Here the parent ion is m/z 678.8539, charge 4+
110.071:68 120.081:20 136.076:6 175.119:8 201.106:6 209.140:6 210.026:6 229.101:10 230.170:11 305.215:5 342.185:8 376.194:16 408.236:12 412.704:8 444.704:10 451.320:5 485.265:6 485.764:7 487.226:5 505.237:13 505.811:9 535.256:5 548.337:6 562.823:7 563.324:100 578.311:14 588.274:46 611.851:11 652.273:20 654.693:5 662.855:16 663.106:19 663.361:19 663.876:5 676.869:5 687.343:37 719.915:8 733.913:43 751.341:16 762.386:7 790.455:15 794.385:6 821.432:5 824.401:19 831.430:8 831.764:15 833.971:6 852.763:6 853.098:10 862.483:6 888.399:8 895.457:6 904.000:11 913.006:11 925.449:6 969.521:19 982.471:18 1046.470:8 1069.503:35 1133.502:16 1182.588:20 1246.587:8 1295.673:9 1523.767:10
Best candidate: (+304.21)-SADK(+304.21)DPMLLSGTHVM(+15.99)EGSGR
Match probability: 0.99
Calculated mass: 2711.3868 Da
Explained intensity: 80%
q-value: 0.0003
From protein: Calcium-transporting ATPase (Atp2b3, Q0VF55)
Location: 254-273
Residues whose order the peaks leave open: S1-D3, M7-L8, G17-G19
Ion assignments: 563.324 (b5++); 110.071 (imm(H)); 588.274 (y6-CH4SO+); 733.913 (b8++); 687.343 (y7-CH4SO+); 1069.503 (y11-CH4SO+); 1182.588 (y12-CH4SO+); 652.273 (y6+); 663.106 (precursor-CH4SO++++ M+1); 663.361 (internal DK(+304.21)D); 824.401 (y8-CH4SO+); 982.471 (y10-CH4SO+); 751.341 (y7+); 662.855 (precursor-CH4SO++++); 1133.502 (y11+); 376.194 (y4+); 790.455 (b9++); 578.311 (b3+); 505.237 (y5+); 913.006 (b12++); 611.851 (b6++); 904.000 (b12-H2O++); 229.101 (internal PM); 444.704 (y8++); 1523.767 (y15-CH4SO+); 505.811 (b4++); 1295.673 (y13-CH4SO+); 888.399 (y8+); 342.185 (internal PML); 175.119 (y1+); 412.704 (y8-CH4SO++); 1246.587 (y12+); 1046.470 (y10+); 762.386 (y15-CH4SO++); 201.106 (internal PM-CO); 548.337 (internal DK(+304.21)); 794.385 (y15++); 925.449 (y9-CH4SO+); 862.483 (b11++); 833.971 (b10++); 654.693 (b13+++); 487.226 (y5-H2O+); 305.215 (intact tag)

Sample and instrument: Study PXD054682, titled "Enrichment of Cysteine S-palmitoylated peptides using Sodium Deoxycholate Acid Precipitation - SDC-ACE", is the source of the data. The study's record names Acyrthosiphon pisum and Mus musculus. Protease: trypsin. Peptides were fragmented with HCD.